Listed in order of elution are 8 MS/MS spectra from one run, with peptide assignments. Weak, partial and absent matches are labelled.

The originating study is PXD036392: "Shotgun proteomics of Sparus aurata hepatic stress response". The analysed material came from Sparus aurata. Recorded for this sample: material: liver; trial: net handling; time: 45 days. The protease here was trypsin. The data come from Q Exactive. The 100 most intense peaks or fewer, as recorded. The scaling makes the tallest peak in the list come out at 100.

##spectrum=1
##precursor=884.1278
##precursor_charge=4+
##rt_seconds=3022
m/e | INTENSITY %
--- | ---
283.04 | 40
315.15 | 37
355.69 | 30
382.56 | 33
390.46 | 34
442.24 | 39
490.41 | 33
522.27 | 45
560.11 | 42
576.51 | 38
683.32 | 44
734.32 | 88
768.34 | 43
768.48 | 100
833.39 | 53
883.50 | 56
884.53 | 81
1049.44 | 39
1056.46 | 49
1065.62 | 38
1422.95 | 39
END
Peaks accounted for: 442.24 (y4-H2O), 522.27 (y9++), 734.32 (y6), 768.34 (b6), 833.39 (y7)
Proposed peptide: VRDHEMC[Carbamidomethyl]AGNIEGGTDSC[Carbamidomethyl]QGDSGGPLVC[Carbamidomethyl]NAQNK [60%]

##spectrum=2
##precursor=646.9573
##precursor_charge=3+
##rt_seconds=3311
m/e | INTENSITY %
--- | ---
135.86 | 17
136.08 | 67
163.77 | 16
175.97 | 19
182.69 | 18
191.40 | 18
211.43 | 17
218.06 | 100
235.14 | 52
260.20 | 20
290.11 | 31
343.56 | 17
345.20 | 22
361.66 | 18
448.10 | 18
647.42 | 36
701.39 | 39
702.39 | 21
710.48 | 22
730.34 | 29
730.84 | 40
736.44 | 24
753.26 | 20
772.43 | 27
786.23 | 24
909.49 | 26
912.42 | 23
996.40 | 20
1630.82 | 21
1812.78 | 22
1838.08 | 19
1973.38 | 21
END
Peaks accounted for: 136.08 (Y immonium), 218.06 (b2), 260.20 (y2), 701.39 (y7), 702.39 (y7 M+1), 730.34 (y14++), 730.84 (y14++ M+1), 772.43 (y8), 909.49 (y9)
Proposed peptide: GC[Carbamidomethyl]YVGFDC[Carbamidomethyl]AHAAGNAQLK [90%]

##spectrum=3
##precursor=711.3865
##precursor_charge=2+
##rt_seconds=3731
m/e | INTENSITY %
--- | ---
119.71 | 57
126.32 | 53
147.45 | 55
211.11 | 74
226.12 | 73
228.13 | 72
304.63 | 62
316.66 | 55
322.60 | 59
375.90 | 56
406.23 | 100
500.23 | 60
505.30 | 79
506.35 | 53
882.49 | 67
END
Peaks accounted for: 211.11 (b2-NH3), 226.12 (int. PQ), 228.13 (b2), 406.23 (y4), 505.30 (y5), 882.49 (y8)
Proposed peptide: LNSPQYTLVTTGK [90%]

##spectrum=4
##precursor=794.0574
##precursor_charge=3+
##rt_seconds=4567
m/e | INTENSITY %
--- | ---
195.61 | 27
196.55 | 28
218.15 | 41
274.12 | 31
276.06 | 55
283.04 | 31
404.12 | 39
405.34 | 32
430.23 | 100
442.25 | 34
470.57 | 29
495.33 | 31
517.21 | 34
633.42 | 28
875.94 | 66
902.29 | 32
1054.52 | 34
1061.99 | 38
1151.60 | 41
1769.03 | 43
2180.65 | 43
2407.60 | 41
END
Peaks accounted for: 218.15 (y2), 274.12 (b2), 404.12 (int. C[Carbamidomethyl]DQ), 430.23 (y4), 517.21 (b4), 875.94 (y16++)
Proposed peptide: IC[Carbamidomethyl]DQISDAVLDAHLRQDPDAK [90%]

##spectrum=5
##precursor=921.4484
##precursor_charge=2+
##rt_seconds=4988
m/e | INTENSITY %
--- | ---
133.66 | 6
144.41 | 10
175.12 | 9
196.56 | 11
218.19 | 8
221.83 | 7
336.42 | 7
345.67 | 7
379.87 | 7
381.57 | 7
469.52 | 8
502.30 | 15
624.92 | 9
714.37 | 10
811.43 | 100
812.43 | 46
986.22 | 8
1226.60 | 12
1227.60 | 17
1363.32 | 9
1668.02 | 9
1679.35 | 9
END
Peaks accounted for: 175.12 (y1), 502.30 (y4), 714.37 (y6), 811.43 (y7), 812.43 (y7 M+1), 1226.60 (y11), 1227.60 (y11 M+1)
Proposed peptide: AATGDSLSVNDPPDVLDR [90%]

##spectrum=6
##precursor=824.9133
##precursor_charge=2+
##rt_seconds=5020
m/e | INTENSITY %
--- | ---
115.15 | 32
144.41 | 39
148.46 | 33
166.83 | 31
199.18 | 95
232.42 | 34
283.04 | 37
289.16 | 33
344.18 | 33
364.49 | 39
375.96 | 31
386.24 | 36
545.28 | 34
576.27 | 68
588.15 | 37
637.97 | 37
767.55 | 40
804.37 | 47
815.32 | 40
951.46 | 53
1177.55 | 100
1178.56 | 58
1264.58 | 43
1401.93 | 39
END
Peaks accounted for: 199.18 (a2), 289.16 (y2), 576.27 (y5), 804.37 (y7), 951.46 (y8), 1177.55 (y10), 1178.56 (y10 M+1), 1264.58 (y11)
Proposed peptide: ILGTSPEFIDSAENR [90%]

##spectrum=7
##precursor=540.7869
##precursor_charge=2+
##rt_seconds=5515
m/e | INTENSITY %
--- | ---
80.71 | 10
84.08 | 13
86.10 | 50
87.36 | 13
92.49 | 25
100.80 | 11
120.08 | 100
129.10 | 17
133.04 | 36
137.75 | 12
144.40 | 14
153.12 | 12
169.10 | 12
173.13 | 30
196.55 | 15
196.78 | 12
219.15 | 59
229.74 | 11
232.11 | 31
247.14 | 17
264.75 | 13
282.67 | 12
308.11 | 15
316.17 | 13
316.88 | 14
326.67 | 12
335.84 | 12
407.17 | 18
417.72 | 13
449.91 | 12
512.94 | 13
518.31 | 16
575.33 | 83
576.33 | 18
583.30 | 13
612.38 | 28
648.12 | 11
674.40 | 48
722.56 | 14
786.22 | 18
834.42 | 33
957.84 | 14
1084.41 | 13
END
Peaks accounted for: 120.08 (F immonium), 133.04 (C(cam) immonium), 219.15 (a2), 247.14 (b2), 308.11 (int. FC[Carbamidomethyl]), 407.17 (b3), 417.72 (y7++), 518.31 (y4), 575.33 (y5), 576.33 (y5 M+1), 674.40 (y6), 834.42 (y7)
Proposed peptide: VFC[Carbamidomethyl]VGPVFR [99%]

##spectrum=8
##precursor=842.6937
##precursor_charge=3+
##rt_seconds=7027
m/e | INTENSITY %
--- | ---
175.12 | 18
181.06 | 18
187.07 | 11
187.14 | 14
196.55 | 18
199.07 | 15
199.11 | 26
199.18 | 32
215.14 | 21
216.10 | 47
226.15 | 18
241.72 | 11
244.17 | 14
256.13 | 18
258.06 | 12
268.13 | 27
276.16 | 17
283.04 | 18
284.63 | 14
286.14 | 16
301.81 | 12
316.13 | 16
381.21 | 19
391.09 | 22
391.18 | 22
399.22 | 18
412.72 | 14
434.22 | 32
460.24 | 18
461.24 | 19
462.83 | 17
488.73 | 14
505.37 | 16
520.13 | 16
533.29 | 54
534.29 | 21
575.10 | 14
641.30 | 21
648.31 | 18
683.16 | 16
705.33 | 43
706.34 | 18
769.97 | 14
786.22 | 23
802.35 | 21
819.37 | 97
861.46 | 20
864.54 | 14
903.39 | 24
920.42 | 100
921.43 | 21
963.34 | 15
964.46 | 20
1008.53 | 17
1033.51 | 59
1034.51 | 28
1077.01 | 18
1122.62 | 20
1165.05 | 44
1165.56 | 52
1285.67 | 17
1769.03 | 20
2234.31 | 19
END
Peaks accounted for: 175.12 (y1), 187.14 (int. LT-CO), 199.07 (b2-NH3), 215.14 (int. LT), 216.10 (b2), 316.13 (int. EW), 391.09 (int. C[Carbamidomethyl]DD), 434.22 (y3), 520.13 (int. C[Carbamidomethyl]DDE), 533.29 (y4), 534.29 (y4 M+1), 641.30 (b6-H2O), 648.31 (y5), 705.33 (y6), 706.34 (y6 M+1), 802.35 (y7-NH3), 819.37 (y7), 903.39 (y8-NH3), 920.42 (y8), 921.43 (y8 M+1), 1033.51 (y9), 1034.51 (y9 M+1)
Proposed peptide: SQWGTVC[Carbamidomethyl]DDEWELTNGDVVC[Carbamidomethyl]R [90%]